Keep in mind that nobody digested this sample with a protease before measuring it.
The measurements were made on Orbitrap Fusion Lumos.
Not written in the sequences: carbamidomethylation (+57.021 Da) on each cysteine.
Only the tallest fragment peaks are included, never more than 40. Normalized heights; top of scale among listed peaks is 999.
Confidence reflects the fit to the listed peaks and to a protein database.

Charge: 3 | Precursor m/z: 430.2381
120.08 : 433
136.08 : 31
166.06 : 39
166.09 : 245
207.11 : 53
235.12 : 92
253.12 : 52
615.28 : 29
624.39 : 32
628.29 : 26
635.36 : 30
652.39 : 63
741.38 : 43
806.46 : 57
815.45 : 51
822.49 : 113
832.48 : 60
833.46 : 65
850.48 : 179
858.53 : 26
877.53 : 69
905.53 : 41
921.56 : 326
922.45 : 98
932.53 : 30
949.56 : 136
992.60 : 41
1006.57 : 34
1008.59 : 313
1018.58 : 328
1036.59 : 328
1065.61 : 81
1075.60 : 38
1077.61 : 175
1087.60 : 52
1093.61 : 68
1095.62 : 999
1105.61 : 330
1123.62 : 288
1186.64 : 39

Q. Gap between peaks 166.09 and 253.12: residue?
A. For a gap of 87.03, the match is serine (S), with residue mass 87.03.

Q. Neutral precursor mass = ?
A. The expression (m/z − 1.00728) × 3 evaluates to 1287.692 Da.

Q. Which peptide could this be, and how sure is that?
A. LPRREPTVSSF
ID confidence: 99%
Other candidates: n/a

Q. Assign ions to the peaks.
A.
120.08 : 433 immonium F
136.08 : 31 none
166.06 : 39 none
166.09 : 245 y1
207.11 : 53 none
235.12 : 92 none
253.12 : 52 y2
615.28 : 29 none
624.39 : 32 a5
628.29 : 26 none
635.36 : 30 b5-NH3
652.39 : 63 b5
741.38 : 43 none
806.46 : 57 none
815.45 : 51 none
822.49 : 113 a7
832.48 : 60 b7-H2O
833.46 : 65 b7-NH3
850.48 : 179 b7
858.53 : 26 none
877.53 : 69 none
905.53 : 41 none
921.56 : 326 a8
922.45 : 98 none
932.53 : 30 b8-NH3
949.56 : 136 b8
992.60 : 41 none
1006.57 : 34 none
1008.59 : 313 a9
1018.58 : 328 b9-H2O
1036.59 : 328 b9
1065.61 : 81 none
1075.60 : 38 none
1077.61 : 175 none
1087.60 : 52 none
1093.61 : 68 none
1095.62 : 999 a10
1105.61 : 330 b10-H2O
1123.62 : 288 b10
1186.64 : 39 none

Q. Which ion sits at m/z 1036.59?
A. What appears at m/z 1036.59 is b9, namely the first 9 residues (LPRREPTVS), charge 1+.